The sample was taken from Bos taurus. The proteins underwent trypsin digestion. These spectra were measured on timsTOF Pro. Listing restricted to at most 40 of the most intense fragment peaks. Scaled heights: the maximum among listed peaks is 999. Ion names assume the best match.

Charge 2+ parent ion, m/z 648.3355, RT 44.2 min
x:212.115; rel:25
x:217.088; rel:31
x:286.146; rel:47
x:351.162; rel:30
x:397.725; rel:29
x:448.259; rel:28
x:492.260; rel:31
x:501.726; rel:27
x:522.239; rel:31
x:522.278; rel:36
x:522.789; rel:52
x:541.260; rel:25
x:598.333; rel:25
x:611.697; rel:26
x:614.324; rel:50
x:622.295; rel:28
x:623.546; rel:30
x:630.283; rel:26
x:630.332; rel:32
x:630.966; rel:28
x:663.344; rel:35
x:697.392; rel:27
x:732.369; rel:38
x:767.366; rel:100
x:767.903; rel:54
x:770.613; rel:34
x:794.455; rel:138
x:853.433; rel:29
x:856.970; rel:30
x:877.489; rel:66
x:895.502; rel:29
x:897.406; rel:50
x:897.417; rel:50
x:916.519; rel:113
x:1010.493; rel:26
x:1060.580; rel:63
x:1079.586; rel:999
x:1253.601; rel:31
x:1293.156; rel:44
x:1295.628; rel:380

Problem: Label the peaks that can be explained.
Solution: 598.333 y4; 794.455 y6; 895.502 y7; 448.259 y7^2; 1079.586 y9; 877.489 y7-H2O

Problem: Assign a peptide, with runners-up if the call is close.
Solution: SEPSTPVFLYR (firm)